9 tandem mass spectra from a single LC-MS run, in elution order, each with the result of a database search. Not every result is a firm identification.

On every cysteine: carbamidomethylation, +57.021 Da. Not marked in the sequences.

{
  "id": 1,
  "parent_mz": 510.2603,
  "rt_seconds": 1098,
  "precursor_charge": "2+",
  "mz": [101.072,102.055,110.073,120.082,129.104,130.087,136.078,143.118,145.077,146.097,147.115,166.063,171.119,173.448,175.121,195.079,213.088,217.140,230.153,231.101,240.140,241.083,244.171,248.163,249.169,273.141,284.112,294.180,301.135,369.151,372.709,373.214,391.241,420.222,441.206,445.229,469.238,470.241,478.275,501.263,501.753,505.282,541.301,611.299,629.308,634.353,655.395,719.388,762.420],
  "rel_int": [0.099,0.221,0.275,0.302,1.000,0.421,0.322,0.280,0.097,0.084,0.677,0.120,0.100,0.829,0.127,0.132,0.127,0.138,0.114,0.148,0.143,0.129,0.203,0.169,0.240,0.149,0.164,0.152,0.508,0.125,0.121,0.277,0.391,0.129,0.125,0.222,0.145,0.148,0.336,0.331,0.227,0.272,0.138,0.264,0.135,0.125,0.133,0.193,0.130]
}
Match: unassigned
Neutral mass: 1018.506 Da

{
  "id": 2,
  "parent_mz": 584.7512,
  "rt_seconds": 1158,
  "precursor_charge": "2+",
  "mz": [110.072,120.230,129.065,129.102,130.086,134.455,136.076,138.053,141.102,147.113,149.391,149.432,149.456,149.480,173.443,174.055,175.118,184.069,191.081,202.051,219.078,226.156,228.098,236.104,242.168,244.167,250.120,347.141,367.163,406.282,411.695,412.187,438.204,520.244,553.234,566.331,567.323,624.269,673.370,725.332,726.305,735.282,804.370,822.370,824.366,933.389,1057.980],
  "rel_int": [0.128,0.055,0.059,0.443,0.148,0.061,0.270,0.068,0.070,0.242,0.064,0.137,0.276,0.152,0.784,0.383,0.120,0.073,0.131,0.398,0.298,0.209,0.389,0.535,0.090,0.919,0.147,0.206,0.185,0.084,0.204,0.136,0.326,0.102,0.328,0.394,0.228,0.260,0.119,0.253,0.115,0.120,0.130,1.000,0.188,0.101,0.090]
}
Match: no confident match
Neutral mass: 1167.488 Da

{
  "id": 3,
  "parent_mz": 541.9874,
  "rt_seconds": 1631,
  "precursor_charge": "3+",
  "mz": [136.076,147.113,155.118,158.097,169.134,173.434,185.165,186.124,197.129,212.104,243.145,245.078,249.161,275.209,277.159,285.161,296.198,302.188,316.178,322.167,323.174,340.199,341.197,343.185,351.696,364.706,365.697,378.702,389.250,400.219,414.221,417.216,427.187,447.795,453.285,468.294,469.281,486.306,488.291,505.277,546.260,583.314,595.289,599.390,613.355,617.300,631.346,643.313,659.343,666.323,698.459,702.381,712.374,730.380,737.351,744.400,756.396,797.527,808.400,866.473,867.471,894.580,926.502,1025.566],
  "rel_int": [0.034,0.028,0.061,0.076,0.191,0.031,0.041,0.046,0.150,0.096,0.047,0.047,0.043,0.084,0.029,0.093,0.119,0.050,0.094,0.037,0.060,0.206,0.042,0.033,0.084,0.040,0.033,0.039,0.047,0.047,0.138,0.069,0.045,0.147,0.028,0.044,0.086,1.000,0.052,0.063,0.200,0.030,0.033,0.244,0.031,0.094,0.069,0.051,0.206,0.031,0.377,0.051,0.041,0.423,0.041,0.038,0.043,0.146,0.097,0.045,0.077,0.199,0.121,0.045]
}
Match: unassigned
Neutral mass: 1622.940 Da

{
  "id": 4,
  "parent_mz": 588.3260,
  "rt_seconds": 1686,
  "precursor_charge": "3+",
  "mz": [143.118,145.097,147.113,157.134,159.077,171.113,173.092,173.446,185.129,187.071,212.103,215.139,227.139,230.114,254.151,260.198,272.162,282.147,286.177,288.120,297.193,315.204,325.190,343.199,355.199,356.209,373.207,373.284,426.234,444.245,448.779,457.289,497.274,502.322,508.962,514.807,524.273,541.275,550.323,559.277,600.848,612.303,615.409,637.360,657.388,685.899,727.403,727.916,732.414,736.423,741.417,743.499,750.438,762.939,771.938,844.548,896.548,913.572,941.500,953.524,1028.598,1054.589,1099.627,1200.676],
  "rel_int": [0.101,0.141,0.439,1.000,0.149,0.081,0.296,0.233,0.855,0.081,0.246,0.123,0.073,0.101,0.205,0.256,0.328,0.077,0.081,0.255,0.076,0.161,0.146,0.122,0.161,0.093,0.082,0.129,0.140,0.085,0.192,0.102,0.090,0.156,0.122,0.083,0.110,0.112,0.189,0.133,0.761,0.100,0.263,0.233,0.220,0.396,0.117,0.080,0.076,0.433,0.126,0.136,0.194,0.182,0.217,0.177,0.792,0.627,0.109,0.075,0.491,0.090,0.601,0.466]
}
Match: ISTGLTADCTKLELLK [90%]
Source protein: Electron transfer flavoprotein subunit alpha/FixB family protein (CJ209_02060, A0A133NFP4); Neutral mass: 1761.956 Da; Order not fixed by the main ion series: I1-C9
Annotated peaks:
y(1) 147.113
y(2) 260.198
y(3) 373.284
y(4) 502.322
y(5) 615.409
y(6) 743.499
y(7) 844.548

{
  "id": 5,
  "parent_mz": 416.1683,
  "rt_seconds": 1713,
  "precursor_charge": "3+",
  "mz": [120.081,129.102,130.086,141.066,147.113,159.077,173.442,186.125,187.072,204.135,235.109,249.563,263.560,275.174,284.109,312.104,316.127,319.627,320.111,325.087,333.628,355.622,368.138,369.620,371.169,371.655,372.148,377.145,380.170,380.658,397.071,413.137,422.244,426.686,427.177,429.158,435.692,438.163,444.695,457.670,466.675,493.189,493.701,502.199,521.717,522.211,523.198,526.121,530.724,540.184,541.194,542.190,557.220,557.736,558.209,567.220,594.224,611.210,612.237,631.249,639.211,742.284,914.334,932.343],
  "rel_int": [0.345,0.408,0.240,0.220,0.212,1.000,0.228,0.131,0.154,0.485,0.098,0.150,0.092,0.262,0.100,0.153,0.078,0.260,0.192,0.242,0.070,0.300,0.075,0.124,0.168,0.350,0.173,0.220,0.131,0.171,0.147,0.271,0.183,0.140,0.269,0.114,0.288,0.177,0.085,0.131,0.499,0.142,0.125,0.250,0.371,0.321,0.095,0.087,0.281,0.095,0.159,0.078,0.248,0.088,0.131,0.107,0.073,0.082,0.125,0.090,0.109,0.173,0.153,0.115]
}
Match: no reliable match
Neutral mass: 1245.483 Da

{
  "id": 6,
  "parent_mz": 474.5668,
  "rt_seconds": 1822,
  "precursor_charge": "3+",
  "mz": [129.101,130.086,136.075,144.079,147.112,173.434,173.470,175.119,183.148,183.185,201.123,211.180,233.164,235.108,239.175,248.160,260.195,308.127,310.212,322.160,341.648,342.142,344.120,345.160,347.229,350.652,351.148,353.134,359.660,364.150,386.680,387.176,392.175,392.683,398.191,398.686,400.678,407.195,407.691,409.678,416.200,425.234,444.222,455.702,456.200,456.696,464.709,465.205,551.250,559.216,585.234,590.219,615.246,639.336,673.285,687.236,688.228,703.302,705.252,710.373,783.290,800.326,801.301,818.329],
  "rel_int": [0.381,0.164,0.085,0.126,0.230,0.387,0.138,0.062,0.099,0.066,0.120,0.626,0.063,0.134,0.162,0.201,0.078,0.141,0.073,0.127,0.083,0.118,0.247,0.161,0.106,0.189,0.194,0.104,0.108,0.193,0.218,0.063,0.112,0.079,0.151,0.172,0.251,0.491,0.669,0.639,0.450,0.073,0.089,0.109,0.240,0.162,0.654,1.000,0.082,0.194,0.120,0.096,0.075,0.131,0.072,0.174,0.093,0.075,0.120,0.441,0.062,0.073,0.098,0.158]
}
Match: none found
Neutral mass: 1420.679 Da

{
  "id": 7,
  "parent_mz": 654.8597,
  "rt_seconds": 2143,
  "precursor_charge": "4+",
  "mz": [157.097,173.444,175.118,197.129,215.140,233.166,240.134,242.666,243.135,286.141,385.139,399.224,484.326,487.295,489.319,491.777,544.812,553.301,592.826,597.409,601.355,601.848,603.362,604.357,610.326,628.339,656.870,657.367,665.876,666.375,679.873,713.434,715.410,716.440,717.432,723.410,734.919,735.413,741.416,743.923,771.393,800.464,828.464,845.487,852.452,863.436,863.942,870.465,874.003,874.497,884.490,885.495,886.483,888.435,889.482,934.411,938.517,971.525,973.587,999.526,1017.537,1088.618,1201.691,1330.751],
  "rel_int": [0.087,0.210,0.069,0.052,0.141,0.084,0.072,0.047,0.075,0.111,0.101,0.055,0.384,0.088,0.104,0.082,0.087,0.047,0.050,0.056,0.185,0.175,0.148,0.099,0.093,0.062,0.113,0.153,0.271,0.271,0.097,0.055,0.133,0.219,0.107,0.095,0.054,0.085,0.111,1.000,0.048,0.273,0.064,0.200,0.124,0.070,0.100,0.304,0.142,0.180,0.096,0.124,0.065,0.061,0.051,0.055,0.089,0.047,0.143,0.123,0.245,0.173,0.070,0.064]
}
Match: unidentified
Neutral mass: 2615.410 Da

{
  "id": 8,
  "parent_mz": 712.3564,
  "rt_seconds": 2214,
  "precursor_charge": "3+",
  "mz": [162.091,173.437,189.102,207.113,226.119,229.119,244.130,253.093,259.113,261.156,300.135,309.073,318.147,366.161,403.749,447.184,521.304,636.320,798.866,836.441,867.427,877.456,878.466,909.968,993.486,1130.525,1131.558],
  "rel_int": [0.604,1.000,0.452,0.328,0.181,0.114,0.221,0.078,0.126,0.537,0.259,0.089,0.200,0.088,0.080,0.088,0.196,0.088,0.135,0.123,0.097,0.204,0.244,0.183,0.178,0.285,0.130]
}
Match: no reliable match
Neutral mass: 2134.047 Da

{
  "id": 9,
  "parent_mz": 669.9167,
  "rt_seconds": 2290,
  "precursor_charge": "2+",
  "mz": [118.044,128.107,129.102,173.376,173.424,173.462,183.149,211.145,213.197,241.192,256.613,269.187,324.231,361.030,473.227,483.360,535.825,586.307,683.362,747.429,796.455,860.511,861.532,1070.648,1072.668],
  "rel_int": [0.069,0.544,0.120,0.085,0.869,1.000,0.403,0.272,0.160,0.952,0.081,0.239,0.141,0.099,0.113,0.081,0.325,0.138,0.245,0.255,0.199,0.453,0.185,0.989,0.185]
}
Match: no peptide assigned
Neutral mass: 1337.819 Da

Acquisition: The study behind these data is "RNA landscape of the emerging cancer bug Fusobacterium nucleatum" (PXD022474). The biological source of the sample is Fusobacterium nucleatum subsp. nucleatum ATCC 23726. The study maps the RNA landscape of Fusobacterium nucleatum and tests the regulatory sRNA FoxI by proteomics. Total protein or outer membrane fractions were analysed from bacteria carrying an empty vector, a FoxI overexpression plasmid, or a plasmid expressing the mutant FoxI-3C, with a gel region of interest analysed. Sample details: strain: ATCC 23726. Protease for the digest: trypsin. Instrument used: Orbitrap Fusion. Fragmentation used: HCD.